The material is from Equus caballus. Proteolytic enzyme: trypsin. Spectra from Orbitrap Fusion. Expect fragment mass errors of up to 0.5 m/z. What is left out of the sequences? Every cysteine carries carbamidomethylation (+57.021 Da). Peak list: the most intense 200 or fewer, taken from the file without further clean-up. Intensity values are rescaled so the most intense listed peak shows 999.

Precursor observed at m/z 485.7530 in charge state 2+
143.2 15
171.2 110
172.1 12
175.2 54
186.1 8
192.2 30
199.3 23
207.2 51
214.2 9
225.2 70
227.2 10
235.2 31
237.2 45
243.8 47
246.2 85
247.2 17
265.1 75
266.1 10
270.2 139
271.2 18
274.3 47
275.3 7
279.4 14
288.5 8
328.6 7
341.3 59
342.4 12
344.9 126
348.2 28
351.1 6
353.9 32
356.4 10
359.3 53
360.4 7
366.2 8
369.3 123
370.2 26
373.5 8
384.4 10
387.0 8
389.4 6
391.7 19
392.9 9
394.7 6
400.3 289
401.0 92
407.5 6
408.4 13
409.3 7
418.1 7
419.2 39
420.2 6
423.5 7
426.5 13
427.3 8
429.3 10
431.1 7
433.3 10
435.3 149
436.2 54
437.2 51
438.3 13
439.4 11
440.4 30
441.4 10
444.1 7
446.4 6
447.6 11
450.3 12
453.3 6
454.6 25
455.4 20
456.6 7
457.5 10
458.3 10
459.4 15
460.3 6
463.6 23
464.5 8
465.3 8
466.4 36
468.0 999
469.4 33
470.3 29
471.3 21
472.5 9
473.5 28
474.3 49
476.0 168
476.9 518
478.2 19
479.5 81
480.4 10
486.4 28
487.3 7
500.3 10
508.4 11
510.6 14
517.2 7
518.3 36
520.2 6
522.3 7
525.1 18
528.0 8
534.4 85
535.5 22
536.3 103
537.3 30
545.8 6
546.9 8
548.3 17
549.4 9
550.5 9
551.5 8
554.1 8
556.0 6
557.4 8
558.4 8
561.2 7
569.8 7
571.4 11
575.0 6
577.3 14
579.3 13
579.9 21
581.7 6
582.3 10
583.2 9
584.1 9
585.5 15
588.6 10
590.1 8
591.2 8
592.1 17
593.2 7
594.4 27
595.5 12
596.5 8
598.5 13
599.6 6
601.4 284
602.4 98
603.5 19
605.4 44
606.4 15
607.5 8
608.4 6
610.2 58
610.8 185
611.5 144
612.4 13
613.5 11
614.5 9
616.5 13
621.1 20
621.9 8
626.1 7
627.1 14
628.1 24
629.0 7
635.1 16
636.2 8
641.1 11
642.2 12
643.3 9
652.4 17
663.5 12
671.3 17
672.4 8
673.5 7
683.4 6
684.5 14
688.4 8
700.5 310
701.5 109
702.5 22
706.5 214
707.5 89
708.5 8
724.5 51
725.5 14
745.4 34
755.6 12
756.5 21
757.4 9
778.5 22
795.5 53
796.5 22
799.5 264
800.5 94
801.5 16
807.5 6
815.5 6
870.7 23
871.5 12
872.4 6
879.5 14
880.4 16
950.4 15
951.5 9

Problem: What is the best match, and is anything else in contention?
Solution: YTTAVPYR
Reliability: almost certain, 98%
Lower-ranked matches: none found

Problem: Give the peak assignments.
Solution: {"175.2": "y_1", "237.2": "a_2", "265.1": "b_2", "344.9": "y_6-H2O++", "348.2": "b_3-H2O", "419.2": "b_4-H2O", "420.2": "b_4-H2O M+1", "435.3": "y_3", "436.2": "y_3 M+1", "476.9": "p-H2O++", "518.3": "b_5-H2O", "534.4": "y_4", "535.5": "y_4 M+1", "536.3": "b_5", "537.3": "b_5 M+1", "605.4": "y_5", "606.4": "y_5 M+1", "706.5": "y_6", "707.5": "y_6 M+1", "778.5": "b_7-H2O"}

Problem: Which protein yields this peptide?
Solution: 7-dehydrocholesterol reductase (DHCR7, F6TQP5), residues 462 to 469.

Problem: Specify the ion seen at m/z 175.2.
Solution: m/z 175.2: y_1, the last residue (R), charge 1+.

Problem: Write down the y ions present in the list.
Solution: y1, y3, y4, y5 and y6.

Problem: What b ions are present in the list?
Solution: b2 and b5.